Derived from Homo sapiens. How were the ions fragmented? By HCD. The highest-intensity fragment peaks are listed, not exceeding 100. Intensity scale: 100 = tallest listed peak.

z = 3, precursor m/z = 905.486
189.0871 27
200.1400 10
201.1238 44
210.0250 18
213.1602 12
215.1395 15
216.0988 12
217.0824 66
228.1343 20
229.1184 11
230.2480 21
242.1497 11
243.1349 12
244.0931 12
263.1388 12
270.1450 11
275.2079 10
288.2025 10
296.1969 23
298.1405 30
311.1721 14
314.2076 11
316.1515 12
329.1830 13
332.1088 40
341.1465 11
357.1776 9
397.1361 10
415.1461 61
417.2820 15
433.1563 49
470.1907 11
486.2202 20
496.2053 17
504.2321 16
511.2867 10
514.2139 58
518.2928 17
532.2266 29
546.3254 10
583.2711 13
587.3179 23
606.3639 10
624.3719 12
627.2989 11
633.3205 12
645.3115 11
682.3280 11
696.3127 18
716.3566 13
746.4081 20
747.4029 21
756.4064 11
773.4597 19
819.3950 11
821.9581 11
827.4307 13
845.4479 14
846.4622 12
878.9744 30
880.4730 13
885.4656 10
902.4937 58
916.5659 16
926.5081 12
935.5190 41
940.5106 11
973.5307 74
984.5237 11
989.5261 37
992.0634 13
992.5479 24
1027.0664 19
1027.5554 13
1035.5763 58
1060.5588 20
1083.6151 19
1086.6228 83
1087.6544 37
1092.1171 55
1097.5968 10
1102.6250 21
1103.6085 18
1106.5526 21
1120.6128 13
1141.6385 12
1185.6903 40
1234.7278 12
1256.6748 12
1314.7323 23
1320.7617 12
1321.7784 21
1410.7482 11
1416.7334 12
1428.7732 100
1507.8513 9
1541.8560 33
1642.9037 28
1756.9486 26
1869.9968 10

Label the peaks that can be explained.
- y2 +KK, 275.21
- y4 +AA, 417.28
- y5 +E, 546.33
- y7 +NL, 773.46
- y8 +E, 902.49
- y9 +A, 973.53
- y10 +I, 1086.62
- y11 +V, 1185.69
- y12 +E, 1314.73
- y13 +N, 1428.77
- y14 +I, 1541.86
- y15 +T, 1642.90
- y15++, 821.96
- y16 +N, 1756.95
- y16++, 878.97
- y17++ +L, 935.52
- y18++ +I, 992.06
- y19++ +S, 1035.58
- y20++ +I, 1092.12
- y21++ +V, 1141.64
- b2 +SE, 217.08
- b3 +D, 332.11
- b4 +T, 433.16
- b5 +V, 532.23
- b6 +I, 645.31
- y8-NH3, 885.47
- y13-H2O, 1410.75
- y17-H2O++, 926.51
- y19-NH3++, 1027.07
- y20-NH3++, 1083.62
- b4-H2O, 415.15
- b5-H2O, 514.21
- b6-H2O, 627.30
- b9-H2O, 940.51
- a2, 189.09
- a5, 504.23
- int. AK, 200.14
- int. TV, 201.12
- int. VI, 213.16
- int. TI, 215.14
- int. NT, 216.10
- int. LN, 228.13
- int. EV, 229.12
- int. LE, 243.13
- int. NE, 244.09
- int. TVI-H2O, 296.20
- int. DTV-H2O, 298.14
- int. LNT-H2O, 311.17
- int. TVI, 314.21
- int. DTV, 316.15
- int. LNT, 329.18
- int. INE, 357.18
- int. ENLE, 486.22

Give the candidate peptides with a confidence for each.
SEDTVISILNTINEVIAENLEAAKK - high, 99%

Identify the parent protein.
Catenin delta-1 (CTNND1, O60716), residues 771 to 795.

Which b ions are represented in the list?
b2, b3, b4, b5 and b6.